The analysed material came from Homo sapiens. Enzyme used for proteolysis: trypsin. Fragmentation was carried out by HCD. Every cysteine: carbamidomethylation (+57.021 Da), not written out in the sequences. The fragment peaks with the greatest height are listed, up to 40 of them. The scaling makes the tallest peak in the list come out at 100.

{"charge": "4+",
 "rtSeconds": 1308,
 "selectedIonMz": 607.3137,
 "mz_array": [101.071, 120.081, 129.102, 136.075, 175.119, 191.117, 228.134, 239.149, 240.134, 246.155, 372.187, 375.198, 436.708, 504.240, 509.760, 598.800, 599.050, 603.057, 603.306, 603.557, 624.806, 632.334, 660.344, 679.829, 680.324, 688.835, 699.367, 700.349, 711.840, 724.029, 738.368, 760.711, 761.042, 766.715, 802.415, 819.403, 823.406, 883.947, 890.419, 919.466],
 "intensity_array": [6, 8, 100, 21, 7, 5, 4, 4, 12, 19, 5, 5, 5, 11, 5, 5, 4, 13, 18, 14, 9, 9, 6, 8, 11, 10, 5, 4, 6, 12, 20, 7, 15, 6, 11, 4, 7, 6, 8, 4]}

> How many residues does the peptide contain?
Peptide length = 20 residues.

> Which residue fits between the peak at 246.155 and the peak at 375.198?
A difference of 129.043 is observed; it matches glutamate (E), residue mass 129.043.

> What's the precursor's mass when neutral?
2425.226 Da, found by subtracting 1.00728 from the m/z and multiplying the difference by 4.

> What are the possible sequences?
KQAFNAYKVQTEKEEKEEAR (0.99)

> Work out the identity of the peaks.
101.071: immonium Q, 120.081: b2-H2O 2+, 136.075: immonium Y, 175.119: y1, 228.134: internal VQ, 239.149: b2-H2O, 240.134: b2-NH3, 246.155: y2, 372.187: y6-H2O 2+, 375.198: y3, 436.708: y7-H2O 2+, 504.240: y4, 509.760: y8 2+, 603.057: parent-NH3 4+, 603.306: parent-NH3 4+ M+1, 603.557: parent-NH3 4+ M+2, 624.806: y10 2+, 632.334: y5, 660.344: b6, 679.829: y11-H2O 2+, 680.324: y11-NH3 2+, 688.835: y11 2+, 700.349: y17 3+, 724.029: y18 3+, 738.368: y12 2+, 766.715: y19 3+, 802.415: y13 2+, 823.406: b7, 883.947: y14 2+, 890.419: y7, 919.466: y15 2+

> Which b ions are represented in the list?
b6 and b7.

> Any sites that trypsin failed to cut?
Yes, 4: after K1, K8, K13 and K16.